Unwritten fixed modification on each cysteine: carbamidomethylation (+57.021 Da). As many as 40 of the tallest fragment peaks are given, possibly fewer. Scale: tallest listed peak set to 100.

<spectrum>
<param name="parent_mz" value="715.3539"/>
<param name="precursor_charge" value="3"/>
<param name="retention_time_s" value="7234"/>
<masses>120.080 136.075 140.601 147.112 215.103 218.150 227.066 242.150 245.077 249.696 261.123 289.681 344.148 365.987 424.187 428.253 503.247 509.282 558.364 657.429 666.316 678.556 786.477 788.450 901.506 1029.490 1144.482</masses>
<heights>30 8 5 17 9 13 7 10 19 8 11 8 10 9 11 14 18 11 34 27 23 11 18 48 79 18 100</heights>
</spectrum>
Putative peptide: YPYIESFEDVDEVIQVAK
Certainty: 99%
Also possible: nothing close
Monoisotopic mass: 2143.0361 Da | Matched intensity: 76% | Bonds covered: 10 of 17 | Precursor neutral mass: 2143.040 Da
What each peak is: 147.112 is y1; 218.150 is y2; 558.364 is y5; 657.429 is y6; 786.477 is y7; 901.506 is y8; 261.123 is b2; 424.187 is b3; 666.316 is b5; 1144.482 is b9; 428.253 is y4-17; 215.103 is int DV; 227.066 is int ED-18; 242.150 is int IQ; 245.077 is int ED; 344.148 is int EDV; 120.080 is F immonium; 136.075 is Y immonium

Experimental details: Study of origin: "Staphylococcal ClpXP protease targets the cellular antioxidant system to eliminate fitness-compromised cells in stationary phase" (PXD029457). The sample originates from Staphylococcus aureus. Protease: trypsin. The mass spectrometer was Orbitrap Fusion Lumos.